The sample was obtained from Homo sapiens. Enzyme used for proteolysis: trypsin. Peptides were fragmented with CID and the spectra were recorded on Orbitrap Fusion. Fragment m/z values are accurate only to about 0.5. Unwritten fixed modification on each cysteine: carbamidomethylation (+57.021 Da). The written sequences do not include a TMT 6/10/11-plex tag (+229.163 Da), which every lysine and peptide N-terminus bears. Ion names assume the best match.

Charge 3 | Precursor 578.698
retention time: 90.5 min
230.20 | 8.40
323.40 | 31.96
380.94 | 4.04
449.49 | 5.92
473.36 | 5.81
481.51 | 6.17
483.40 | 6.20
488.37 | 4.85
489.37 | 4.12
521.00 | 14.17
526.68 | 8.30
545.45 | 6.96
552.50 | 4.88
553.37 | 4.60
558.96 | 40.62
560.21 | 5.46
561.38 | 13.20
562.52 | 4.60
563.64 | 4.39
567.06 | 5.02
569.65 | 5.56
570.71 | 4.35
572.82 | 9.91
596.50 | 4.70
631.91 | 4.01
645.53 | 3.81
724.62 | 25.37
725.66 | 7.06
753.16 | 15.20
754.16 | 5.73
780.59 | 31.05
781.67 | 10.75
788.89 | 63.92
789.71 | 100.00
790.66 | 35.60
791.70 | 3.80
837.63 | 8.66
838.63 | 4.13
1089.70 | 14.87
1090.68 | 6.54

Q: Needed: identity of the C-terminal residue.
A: R, arginine.

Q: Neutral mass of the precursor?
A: 1733.072 Da, which is the difference m/z − 1.00728 multiplied by 3.

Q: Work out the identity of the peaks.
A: 323.40 -> y3++ | 780.59 -> b10++ | 724.62 -> b5+ or y10++ | 1089.70 -> b8+ | 521.00 -> b10+++ | 572.82 -> precursor-H2O+++ | 837.63 -> b6+ | 545.45 -> b8++ | 1090.68 -> b8+ 13C | 483.40 -> b3+ | 449.49 -> y5++ | 596.50 -> b4+ | 838.63 -> b6+ 13C | 380.94 -> y4++ | 645.53 -> y3+

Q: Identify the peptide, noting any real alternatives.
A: GPVLQLHDLKR, probability 0.99

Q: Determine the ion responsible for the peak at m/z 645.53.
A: m/z 645.53 represents y3+, namely the last 3 residues (LKR), charge 1+.

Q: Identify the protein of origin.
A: Cell surface glycoprotein MUC18 (MCAM, P43121), residues 389 to 399.

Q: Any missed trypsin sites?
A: 1: after K10.

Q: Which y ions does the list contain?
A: y3, y4 and y5.